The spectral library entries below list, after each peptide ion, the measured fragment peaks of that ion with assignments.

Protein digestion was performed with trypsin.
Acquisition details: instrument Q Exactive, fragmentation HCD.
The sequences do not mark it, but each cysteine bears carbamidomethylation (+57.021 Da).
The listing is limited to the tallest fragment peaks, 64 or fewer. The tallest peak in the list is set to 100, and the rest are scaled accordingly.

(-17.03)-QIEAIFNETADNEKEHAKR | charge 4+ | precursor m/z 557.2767
157.1335 24 int. AI-CO
171.0763 6
173.0921 6 int. TA
175.1189 28 y1
185.1284 10 int. AI
191.1178 28
197.1284 100 a2
201.0869 30 int. EA
216.0979 8 int. NE-CO
217.0969 15
219.1127 13
225.1233 51 b2
226.0821 7 int. NE-H2O
233.1647 29 int. IF-CO
234.1236 6 int. FN-CO
244.0928 13 int. NE
245.0919 18
249.1596 68
261.1595 6 int. IF
262.1185 35 int. FN
277.1546 25
326.1708 12 a3
354.1658 81 b3
374.2506 14 y3
391.1603 7 int. FNE
425.2028 44 b4
470.5629 11
480.2577 11
497.7580 6 y8-NH3 2+
503.2374 7
506.2721 16 y8 2+
511.3102 21 y4
548.7944 8
551.2938 37
563.6063 10 y14 3+
563.7840 24 y9 2+
563.9395 12 y14 3+ isotope
599.3021 49 y10 2+
640.3521 17 y5
640.8210 6 y11-H2O 2+
649.8258 65 y11 2+
705.3431 19 y12-H2O 2+
705.8414 19 y12-H2O 2+ isotope
714.3467 43 y12 2+
737.3938 25
753.8486 9
754.3453 9
762.3651 7 y13-H2O 2+
762.8575 22 y13-NH3 2+
768.4473 13 y6
771.3687 52 y13 2+
776.8540 8
780.3880 13
781.3901 14 b7-H2O
836.3919 8 y14-NH3 2+
836.8938 12 y14-NH3 2+ isotope
838.4413 78
844.9026 36 y14 2+
893.4736 6
894.4739 18
951.5289 8
1011.5328 8 y8
1126.5571 10 y9
1197.5967 6 y10
Estimated confidence: 0.99

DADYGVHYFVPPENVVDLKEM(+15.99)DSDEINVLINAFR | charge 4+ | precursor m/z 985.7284
322.1874 8 y2
324.1559 8 int. PPE
327.2028 5 int. INV
341.2186 4 int. LIN
358.1605 3 int. DEI
393.2233 6 y3
438.1980 23 int. PPEN
443.2600 4
490.2401 4 y4-NH3
507.2677 31 y4
537.2669 14 int. PPENV
620.3515 45 y5
632.7860 4 b11 2+
636.3356 7 int. PPENVV
700.3977 6
730.3159 4 a7
733.4347 74 y6
751.3611 10
758.3088 10 b7
793.3492 6
802.8577 4 b14 2+
815.4802 4 y7-NH3
832.5043 19 y7
852.3851 8 b15 2+
857.8766 4
858.3771 4
866.4229 3
904.1293 6
919.4547 4
921.3737 14 b8
925.4623 13
946.5464 40 y8
959.5236 4
1020.9698 4
1049.4500 4
1059.6284 8 y9
1068.4401 28 b9
1070.1528 3
1070.4611 4
1070.8269 4
1079.4312 7
1107.5918 4
1111.0557 4
1119.0579 4 y19 2+
1139.5154 4 a10
1150.4921 3
1167.5105 100 b10
1178.4879 4
1227.5825 4
1264.5676 5 b11
1276.0748 4
1338.6638 4 y23 2+
1377.1044 4
1405.6100 4
1441.1320 5 b25 2+
1441.6309 13 b25 2+ isotope
1490.6562 5 b13
1555.6995 6
1604.6974 4 b14
1650.7384 4
1714.7469 4
1715.7411 7
1802.8361 3 b16
1918.8671 4
Estimated confidence: 0.99

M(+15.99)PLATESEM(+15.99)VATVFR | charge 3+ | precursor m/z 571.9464
120.0810 29 immonium F
129.1024 17
130.0864 6
136.0757 7
143.1180 12 int. VA-CO
147.1127 12
171.1129 13 int. VA
171.1491 8
173.0921 7 int. AT
173.1285 7 int. TV-CO
175.1190 29 y1
181.0971 10 b2-CH4SO
183.1493 7 int. PL-CO
185.1649 13
187.1442 7
197.1285 7
199.0713 11 int. ES-H2O
199.1440 7
199.1804 7
201.1233 8 int. TV
211.1437 6 int. PL
213.0871 8
213.1598 12
217.0821 8 int. ES
219.1162 11
227.1752 7
242.1499 43
245.0954 13 b2
254.1500 8
259.0748 7 int. EM(+15.99)-H2O
270.1813 7
277.0853 11 int. EM(+15.99)
282.1814 7 int. PLA
294.1812 6 b3-CH4SO
305.1609 16 y2-NH3
322.1874 15 y2
341.2185 9
346.1068 8 int. SEM(+15.99)-H2O
355.2338 15
358.1793 11 b3
364.1168 7 int. SEM(+15.99)
421.2556 16 y3
429.2169 13 b4
454.3030 9
501.2784 57
502.7075 18
522.3038 68 y4
530.2654 8 b5
575.3305 9 y5-H2O
584.3145 11
593.3408 100 y5
641.2954 7 b6-H2O
648.3137 23
659.3056 13 b6
692.4086 48 y6
728.3288 13 b7-H2O
740.4050 8
775.4462 10 y7-CH4SO
804.4033 12
855.4308 8
857.3694 13 b8-H2O
875.3816 20 b8
919.4293 8
1022.4119 9 b9
Estimated confidence: 0.98